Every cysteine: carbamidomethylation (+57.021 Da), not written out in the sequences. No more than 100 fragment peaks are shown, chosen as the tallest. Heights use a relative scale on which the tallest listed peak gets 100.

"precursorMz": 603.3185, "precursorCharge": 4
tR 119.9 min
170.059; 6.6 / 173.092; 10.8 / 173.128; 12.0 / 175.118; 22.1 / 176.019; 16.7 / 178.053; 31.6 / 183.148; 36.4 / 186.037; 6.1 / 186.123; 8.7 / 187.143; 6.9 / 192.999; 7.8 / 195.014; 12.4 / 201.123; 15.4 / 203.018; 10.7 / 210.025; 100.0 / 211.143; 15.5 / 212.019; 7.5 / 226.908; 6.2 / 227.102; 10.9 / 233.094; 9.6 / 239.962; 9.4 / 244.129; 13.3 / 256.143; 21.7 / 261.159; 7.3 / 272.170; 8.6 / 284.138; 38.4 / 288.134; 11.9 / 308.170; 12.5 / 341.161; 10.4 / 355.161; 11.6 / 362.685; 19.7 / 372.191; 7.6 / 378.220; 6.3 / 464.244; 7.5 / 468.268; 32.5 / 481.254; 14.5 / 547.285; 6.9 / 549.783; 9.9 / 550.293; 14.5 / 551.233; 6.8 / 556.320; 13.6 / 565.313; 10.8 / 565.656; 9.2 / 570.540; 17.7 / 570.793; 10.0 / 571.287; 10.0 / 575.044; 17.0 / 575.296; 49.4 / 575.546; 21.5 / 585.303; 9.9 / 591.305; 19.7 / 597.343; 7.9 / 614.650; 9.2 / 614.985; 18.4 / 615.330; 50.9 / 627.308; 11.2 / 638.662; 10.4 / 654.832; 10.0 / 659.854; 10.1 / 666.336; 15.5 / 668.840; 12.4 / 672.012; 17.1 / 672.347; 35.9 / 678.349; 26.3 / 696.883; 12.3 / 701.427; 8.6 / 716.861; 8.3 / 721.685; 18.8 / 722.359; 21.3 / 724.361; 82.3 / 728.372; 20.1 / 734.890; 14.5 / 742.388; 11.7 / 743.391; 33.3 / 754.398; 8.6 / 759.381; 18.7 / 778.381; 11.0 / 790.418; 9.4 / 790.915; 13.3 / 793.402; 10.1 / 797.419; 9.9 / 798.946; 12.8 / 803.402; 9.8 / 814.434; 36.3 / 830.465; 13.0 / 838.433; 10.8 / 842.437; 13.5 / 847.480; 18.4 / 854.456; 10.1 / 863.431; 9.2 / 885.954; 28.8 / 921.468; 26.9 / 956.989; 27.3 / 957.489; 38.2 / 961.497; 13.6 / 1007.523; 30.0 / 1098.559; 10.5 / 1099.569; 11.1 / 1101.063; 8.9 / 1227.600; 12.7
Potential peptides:
  IPWTAASSQLKEHFAQFGHVR (99%)
Modified residues: none
Molecular formula: C111H164N32O29
Cleavages seen: 17 of 20
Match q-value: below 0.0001
Protein: SRA stem-loop-interacting RNA-binding protein, mitochondrial (SLIRP, Q9GZT3)
Position in protein: 26-46
Measured neutral mass: 2409.245 Da
Labelled peaks:
ion	m/z
y1	175.118
a2	183.148
b2	211.143
int TAA	244.129
y5^2+	308.170
y4	468.268
y8^2+	481.254
y9^2+	549.783
y20^4+	575.044
y16^3+	614.650
y16^3+ isotope	614.985
y5	615.330
y18^3+	672.012
y18^3+ isotope	672.347
y11^2+	678.349
b13-NH3^2+	716.861
y12^2+	734.890
y6	743.391
y13-NH3^2+	790.418
y13-NH3^2+ isotope	790.915
y7	814.434
y14^2+	842.437
y15^2+	885.954
y16^2+	921.468
y17^2+	956.989
y17^2+ isotope	957.489
y8	961.497
y18^2+	1007.523
y9	1098.559
y9 isotope	1099.569
y10	1227.600

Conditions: Species in the dataset: Homo sapiens and Mus musculus. Digestion: trypsin. Mass spectrometer: Q Exactive.